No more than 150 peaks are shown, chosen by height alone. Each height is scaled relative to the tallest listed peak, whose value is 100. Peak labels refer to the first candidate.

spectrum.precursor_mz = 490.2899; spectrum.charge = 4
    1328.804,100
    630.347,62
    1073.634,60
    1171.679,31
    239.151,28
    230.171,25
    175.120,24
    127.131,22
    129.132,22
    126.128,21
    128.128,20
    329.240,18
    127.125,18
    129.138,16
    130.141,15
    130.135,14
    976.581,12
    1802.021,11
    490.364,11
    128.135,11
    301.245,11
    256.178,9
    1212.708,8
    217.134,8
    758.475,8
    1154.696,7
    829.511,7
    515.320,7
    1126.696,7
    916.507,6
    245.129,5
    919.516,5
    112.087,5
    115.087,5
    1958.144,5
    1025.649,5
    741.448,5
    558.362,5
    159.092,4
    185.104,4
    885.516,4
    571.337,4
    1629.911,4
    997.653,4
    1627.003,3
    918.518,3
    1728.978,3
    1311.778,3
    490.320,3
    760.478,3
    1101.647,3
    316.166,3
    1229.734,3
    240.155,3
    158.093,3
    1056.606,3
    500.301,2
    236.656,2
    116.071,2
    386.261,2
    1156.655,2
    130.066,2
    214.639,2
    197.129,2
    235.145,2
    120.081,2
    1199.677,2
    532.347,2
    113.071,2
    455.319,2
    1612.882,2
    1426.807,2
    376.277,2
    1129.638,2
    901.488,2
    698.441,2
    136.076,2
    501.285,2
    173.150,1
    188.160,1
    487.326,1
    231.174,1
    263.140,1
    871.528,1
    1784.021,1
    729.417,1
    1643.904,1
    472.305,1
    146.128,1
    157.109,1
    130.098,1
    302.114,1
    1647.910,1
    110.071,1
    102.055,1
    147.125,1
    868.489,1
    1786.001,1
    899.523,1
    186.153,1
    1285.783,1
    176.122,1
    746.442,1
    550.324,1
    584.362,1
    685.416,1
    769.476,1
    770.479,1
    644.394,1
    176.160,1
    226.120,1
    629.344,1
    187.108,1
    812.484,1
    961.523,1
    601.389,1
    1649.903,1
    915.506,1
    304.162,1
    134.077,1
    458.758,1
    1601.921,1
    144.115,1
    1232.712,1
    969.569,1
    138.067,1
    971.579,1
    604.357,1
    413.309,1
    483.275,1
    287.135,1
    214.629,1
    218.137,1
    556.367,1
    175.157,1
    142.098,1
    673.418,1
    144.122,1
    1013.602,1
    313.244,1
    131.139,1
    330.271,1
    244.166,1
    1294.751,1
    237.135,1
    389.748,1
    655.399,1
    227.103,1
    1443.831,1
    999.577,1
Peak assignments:
| m/z | ion |
|---|---|
| 175.120 | y1 |
| 304.162 | y2 |
| 758.475 | y4 |
| 829.511 | y5 |
| 976.581 | y6 |
| 1073.634 | y7 |
| 1229.734 | y8 |
| 1328.804 | y9 |
| 1443.831 | y10 |
| 1629.911 | y11 |
| 329.240 | b1 |
| 515.320 | b2 |
| 630.347 | b3 |
| 729.417 | b4 |
| 885.516 | b5 |
| 1129.638 | b7 |
| 1784.021 | b11 |
| 157.109 | y1-H2O |
| 158.093 | y1-NH3 |
| 287.135 | y2-NH3 |
| 644.394 | y3-NH3 |
| 741.448 | y4-NH3 |
| 812.484 | y5-NH3 |
| 1056.606 | y7-NH3 |
| 1212.708 | y8-NH3 |
| 1311.778 | y9-NH3 |
| 1426.807 | y10-NH3 |
| 1612.882 | y11-NH3 |
| 868.489 | b5-NH3 |
| 483.275 | b6-NH3²⁺ |
| 301.245 | a1 |
| 487.326 | a2 |
| 1101.647 | a7 |
| 1958.144 | parent |
| 217.134 | internal PF-CO |
| 245.129 | internal PF |
| 256.178 | internal VR |
| 302.114 | internal WD |
| 316.166 | internal PFA |
| 455.319 | internal PK(tmt) |
| 500.301 | internal VRPF |
| 584.362 | internal PK(tmt)E |
| 655.399 | internal APK(tmt)E |
| 770.479 | internal PFAPK(tmt) |
| 899.523 | internal PFAPK(tmt)E |
| 102.055 | E immonium |
| 112.087 | R-NH3 immonium |
| 120.081 | F immonium |
| 159.092 | W immonium |
| 230.171 | whole tag |
| 126.128 | reporter |
| 127.125 | reporter |
| 127.131 | reporter |
| 128.128 | reporter |
| 128.135 | reporter |
| 129.132 | reporter |
| 129.138 | reporter |
| 130.135 | reporter |
| 130.141 | reporter |
| 131.139 | reporter |
| 176.122 | y1 iso1 |
| 218.137 | internal PF-CO iso1 |
| 231.174 | whole tag iso1 |
Rank 1: (tmt)-VWDVRPFAPK(tmt)ER (very high, 99%)
Modified residues: a TMT 6/10/11-plex tag on the N-terminus and a TMT 6/10/11-plex tag on K10
Molecular formula: C86[13C]8H146N22[15N]2O21
Backbone bonds with an ion: 10 of 11
Protein match: U5 small nuclear ribonucleoprotein 40 kDa protein (SNRNP40, Q96DI7)
Observed mass: 1957.130 Da

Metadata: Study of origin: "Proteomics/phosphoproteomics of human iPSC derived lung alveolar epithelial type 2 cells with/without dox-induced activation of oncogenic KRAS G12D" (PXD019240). This sample is of Homo sapiens origin. Sample conditions: strain: iPSC line with NKX2-1 GFP and SFTPC tdTomato reporters; material: iPSC-derived alveolar epithelial type 2 cells; genotype: doxycycline-inducible KRAS G12D in AAVS1; extract: whole proteome; tmt mix: doxycycline vs vehicle. The protease here was trypsin. The mass spectrometer used for acquisition was Q Exactive HF-X. Fragments with a clear isotope pattern were recalculated as singly charged ions.